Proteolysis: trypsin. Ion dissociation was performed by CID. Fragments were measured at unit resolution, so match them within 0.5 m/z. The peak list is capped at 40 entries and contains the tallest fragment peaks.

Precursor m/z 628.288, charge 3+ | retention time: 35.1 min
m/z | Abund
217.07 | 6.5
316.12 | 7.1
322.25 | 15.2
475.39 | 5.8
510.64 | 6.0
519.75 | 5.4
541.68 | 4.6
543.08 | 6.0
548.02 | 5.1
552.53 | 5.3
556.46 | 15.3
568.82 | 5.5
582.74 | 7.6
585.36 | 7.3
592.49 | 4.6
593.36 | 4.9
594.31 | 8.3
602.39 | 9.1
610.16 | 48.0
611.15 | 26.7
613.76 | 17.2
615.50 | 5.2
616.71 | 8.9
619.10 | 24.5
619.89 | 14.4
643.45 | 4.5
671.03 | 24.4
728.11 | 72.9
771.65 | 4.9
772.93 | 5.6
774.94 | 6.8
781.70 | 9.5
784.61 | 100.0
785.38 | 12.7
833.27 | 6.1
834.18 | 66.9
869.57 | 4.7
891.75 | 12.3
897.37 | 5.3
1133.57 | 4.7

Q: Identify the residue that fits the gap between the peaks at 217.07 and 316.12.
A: Taking the difference yields 99.05, in agreement with valine (V), residue mass 99.07.

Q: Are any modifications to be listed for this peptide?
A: None to report.

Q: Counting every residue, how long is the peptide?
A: It has 16 residues.

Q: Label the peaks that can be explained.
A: y13++ 784.61 | y12++ 728.11 | y14++ 834.18 | y11++ 671.03 | y10++ 613.76 | y14+++ 556.46 | y2+ 322.25 | y15++ 891.75 | b14++ 781.70 | b3+ 316.12 | b2+ 217.07 | b5+ 543.08 | y8++ 519.75

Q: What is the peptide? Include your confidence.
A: TDVLNNTSSDNREDFR - 0.99

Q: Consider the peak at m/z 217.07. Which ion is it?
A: The identity of the m/z 217.07 peak is b2+: the first 2 residues (TD), charge 1+.

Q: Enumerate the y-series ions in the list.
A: y2, y8, y10, y11, y12, y13, y14 and y15.